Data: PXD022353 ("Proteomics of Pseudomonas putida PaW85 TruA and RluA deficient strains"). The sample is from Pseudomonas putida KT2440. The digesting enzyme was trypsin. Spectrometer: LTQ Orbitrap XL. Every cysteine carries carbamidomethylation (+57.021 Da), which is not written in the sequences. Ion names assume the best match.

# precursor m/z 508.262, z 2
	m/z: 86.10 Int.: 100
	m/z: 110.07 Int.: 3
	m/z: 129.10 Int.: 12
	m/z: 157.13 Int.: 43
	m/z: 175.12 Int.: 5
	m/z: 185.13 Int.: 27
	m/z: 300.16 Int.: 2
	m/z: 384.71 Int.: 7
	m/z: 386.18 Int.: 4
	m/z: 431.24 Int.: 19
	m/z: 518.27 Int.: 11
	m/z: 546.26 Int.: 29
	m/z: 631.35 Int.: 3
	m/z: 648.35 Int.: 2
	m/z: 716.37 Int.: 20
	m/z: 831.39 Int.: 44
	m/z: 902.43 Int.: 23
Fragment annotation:
- imm(L/I), 86.10
- y(8), 831.39
- a(2), 157.13
- y(5), 546.26
- b(2), 185.13
- y(9), 902.43
- y(7), 716.37
- y(4), 431.24
- y(1), 175.12
- b(3), 300.16
Proposed peptide: IADGLDAANR
Assignment confidence: 99%
Molecular formula: C41H70N14O16
Monoisotopic mass: 1014.5094 Da
Protein match: ATP synthase subunit b (atpF, Q88BX0)
Location: 40-49
Observed mass: 1014.509 Da